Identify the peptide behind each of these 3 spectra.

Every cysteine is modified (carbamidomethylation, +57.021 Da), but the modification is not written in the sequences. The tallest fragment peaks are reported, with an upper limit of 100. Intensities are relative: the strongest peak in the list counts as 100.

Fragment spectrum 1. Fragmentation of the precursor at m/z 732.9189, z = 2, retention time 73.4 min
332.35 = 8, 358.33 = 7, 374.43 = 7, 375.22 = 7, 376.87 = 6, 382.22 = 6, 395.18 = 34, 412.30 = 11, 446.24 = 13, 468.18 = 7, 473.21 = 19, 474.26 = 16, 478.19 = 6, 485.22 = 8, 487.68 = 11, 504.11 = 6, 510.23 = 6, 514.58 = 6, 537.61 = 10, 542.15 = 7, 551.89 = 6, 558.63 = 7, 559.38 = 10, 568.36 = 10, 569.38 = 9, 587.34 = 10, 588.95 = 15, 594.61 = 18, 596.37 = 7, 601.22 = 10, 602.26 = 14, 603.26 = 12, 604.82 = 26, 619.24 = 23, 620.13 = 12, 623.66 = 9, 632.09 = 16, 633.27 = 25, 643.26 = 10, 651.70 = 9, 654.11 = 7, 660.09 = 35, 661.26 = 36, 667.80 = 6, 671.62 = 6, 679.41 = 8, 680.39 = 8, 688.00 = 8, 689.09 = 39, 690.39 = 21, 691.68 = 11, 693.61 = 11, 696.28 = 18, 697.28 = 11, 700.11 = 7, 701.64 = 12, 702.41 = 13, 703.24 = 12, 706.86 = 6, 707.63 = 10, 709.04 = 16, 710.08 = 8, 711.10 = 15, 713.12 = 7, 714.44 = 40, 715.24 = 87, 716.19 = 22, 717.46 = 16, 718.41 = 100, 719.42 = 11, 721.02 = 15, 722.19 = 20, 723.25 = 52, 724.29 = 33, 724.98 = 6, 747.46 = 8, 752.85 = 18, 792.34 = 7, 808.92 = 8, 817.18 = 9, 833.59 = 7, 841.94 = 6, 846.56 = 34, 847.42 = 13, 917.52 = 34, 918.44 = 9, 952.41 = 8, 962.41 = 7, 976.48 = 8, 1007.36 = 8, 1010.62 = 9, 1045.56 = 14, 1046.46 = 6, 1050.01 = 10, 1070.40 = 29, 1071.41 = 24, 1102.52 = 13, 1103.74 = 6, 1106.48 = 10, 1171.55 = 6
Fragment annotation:
395.18: y3 +TLR[Label:13C(6)]
718.41: y6 +PLL
846.56: y7 +Q
917.52: y8 +A
1045.56: y9 +Q
1102.52: y10 +G
551.89: y10^2+
619.24: b7
1070.40: b11
1171.55: b12 +T
601.22: b7-H2O
620.13: b7 iso1
719.42: y6 iso1
847.42: y7 iso1
918.44: y8 iso1
1046.46: y9 iso1
1071.41: b11 iso1
Candidate peptides:
  GAFSGQAQPLLTLR[Label:13C(6)] [99%]

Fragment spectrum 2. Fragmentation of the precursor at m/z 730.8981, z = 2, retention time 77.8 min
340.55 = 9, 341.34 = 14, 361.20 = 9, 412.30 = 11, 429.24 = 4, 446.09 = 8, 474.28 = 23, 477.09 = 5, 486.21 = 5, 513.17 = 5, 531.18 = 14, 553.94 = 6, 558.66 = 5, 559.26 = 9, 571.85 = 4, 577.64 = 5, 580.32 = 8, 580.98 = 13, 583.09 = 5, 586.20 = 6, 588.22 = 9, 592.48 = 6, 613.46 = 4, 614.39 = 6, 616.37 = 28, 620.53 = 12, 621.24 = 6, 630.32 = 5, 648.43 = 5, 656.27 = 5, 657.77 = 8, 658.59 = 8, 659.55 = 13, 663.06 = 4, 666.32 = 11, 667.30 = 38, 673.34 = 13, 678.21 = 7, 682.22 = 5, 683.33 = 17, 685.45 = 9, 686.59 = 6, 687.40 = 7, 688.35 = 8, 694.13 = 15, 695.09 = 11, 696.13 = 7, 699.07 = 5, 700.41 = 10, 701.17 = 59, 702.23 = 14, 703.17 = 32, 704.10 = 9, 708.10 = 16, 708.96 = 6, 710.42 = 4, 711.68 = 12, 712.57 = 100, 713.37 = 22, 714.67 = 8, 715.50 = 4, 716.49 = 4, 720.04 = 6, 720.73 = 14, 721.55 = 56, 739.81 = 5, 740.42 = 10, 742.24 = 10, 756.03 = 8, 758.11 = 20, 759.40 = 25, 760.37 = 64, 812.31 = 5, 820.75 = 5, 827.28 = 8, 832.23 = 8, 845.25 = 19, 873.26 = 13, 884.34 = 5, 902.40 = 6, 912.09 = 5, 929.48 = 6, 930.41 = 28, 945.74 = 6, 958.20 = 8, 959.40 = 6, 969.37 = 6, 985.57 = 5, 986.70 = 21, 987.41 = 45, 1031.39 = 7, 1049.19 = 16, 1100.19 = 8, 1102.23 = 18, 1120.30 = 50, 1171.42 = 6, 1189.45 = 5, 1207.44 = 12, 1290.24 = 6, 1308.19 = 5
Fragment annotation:
341.34: y3 +STK[Label:13C(6)]
412.30: y4 +A
559.26: y5 +F
616.37: y6 +G
703.17: y7 +S
760.37: y8 +G
873.26: y9 +L
930.41: y10 +G
987.41: y11 +G
1171.42: y13 +AL
361.20: b4
474.28: b5 +L
531.18: b6 +G
588.22: b7 +G
701.17: b8 +L
845.25: b10 +GS
902.40: b11 +G
1120.30: b13 +FA
1207.44: b14 +S
742.24: y8-H2O
969.37: y11-H2O
513.17: b6-H2O
683.33: b8-H2O
740.42: b9-H2O
827.28: b10-H2O
884.34: b11-H2O
1031.39: b12-H2O
1189.45: b14-H2O
446.09: a5
721.55: parent-H2O^2+
702.23: b8 iso1
704.10: y7 iso1
Candidate peptides:
  AAFALGGLGSGFASTK[Label:13C(6)] [99%]

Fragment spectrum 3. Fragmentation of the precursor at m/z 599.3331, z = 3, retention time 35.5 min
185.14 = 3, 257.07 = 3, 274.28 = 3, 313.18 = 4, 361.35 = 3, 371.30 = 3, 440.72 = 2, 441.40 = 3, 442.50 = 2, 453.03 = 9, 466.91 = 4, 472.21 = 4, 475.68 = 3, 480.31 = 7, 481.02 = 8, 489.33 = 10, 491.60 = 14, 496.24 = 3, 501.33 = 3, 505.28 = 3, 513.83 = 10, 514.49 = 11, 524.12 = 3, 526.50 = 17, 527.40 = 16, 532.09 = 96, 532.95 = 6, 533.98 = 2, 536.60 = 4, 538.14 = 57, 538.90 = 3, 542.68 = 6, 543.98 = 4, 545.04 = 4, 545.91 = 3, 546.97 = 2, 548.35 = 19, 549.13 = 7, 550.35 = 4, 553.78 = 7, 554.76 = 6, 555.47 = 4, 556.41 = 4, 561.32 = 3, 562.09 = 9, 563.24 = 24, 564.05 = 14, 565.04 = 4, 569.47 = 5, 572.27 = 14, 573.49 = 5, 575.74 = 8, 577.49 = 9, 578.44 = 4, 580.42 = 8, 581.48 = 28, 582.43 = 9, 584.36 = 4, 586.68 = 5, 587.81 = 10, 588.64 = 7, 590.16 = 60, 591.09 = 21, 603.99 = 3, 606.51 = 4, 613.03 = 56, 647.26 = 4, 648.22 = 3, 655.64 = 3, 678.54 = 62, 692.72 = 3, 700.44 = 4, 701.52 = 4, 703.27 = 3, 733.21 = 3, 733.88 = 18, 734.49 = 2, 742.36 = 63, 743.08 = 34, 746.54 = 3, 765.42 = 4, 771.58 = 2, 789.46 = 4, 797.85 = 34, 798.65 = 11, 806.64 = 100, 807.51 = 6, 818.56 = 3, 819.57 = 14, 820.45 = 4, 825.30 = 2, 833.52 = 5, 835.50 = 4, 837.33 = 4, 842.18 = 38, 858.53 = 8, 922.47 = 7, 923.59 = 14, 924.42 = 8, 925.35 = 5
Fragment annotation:
819.57: y8
491.60: y9^2+ +R[Label:13C(6)]
548.35: y10^2+ +N
613.03: y11^2+ +E
678.54: y12^2+ +M
742.36: y13^2+ +Q
806.64: y14^2+ +Q
842.18: y15^2+ +A
185.14: b2 +LA
313.18: b3 +Q
572.27: b5 +QM
489.33: b8^2+ +ENR[Label:13C(6)]
581.48: b10^2+ +PS
538.14: b9^2+ or y14^3+
820.45: y8 iso1
Candidate peptides:
  LAQQMENR[Label:13C(6)]PSVQAALK[Label:13C(6)] [99%]

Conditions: Sample species: Mus musculus. enzyme=trypsin. Acquired on LTQ Orbitrap. Fragment m/z values are accurate only to about 0.5.